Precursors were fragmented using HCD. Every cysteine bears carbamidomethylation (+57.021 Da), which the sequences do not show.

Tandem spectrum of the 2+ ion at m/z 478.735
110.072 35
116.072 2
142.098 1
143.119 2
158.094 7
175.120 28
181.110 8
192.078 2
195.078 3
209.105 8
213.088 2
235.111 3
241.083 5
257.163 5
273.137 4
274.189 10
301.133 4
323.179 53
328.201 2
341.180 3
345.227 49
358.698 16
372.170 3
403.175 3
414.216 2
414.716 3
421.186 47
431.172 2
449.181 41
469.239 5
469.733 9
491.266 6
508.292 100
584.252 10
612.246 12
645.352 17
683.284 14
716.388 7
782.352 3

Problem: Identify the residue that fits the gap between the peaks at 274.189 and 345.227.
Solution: The observed gap, 71.038, agrees with the residue mass of alanine (A), 71.037.

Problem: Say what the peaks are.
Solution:
mz,ion
175.120,y1
274.189,y2
345.227,y3
508.292,y4
645.352,y5
323.179,y5++
716.388,y6
358.698,y6++
241.083,b2
449.181,b4
612.246,b5
683.284,b6
782.352,b7
158.094,y1-NH3
257.163,y2-NH3
328.201,y3-NH3
491.266,y4-NH3
414.216,y7-H2O++
431.172,b4-H2O
213.088,a2
421.186,a4
584.252,a5
469.733,parent-H2O++
181.110,int(AH-CO)
209.105,int(AH)
235.111,int(YA)
273.137,int(HY-CO)
301.133,int(HY)
372.170,int(AHY)
110.072,imm(H)

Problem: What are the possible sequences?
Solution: {"[-17.0265]-QEAHYAVR": "secure, 99%"}

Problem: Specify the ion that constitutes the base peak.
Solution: The signal at m/z 508.292 corresponds to y4, namely the last 4 residues (YAVR), charge 1+.

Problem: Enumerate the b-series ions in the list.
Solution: b2, b4, b5, b6 and b7.

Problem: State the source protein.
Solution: GTPase IMAP family member 4 (GIMAP4, Q9NUV9), residues 286 to 293.